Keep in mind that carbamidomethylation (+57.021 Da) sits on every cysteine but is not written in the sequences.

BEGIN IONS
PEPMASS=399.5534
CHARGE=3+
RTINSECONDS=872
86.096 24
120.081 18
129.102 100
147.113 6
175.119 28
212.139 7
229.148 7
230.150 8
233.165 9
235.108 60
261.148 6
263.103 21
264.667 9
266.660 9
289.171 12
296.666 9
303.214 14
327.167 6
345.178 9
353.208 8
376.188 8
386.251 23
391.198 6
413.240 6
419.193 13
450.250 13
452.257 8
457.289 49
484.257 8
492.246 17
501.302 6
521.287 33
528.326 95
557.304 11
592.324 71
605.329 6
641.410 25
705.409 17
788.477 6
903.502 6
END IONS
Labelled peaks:
imm(L/I)	86.096
imm(F)	120.081
y(1)	175.119
b(2)-H2O	212.139
y(4)-CH4SO(2+)	229.148
b(2)	230.150
y(4)(2+)	261.148
y(5)-CH4SO(2+)	264.667
y(5)(2+)	296.666
y(2)	303.214
b(3)-H2O	327.167
b(3)	345.178
y(6)(2+)	353.208
int(DFI)	376.188
y(3)-CH4SO	386.251
int(KDF)	391.198
y(3)	450.250
y(8)-CH4SO(2+)	452.257
y(4)-CH4SO	457.289
y(8)(2+)	484.257
b(4)	492.246
y(4)	521.287
y(5)-CH4SO	528.326
y(5)	592.324
b(5)	605.329
y(6)-CH4SO	641.410
y(6)	705.409
y(7)-CH4SO	788.477
y(8)-CH4SO	903.502
Proposed sequence: TKDFIAAM[Oxidation]KR (98%)
Modified residues: oxidation on M8
Molecular formula: C52H89N15O15S
Calculated mass: 1195.6383 Da
Matched intensity: 68%
Bonds covered: 8 of 9
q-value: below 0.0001
Protein: Large ribosomal subunit protein uL4c (KIW84_046333, A0A9D4XMU7)
Residues: 190-199

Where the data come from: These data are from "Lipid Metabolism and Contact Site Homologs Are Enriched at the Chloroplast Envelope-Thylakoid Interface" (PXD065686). The biological material was derived from Lathyrus oleraceus. enzyme=trypsin. The data come from Orbitrap Eclipse.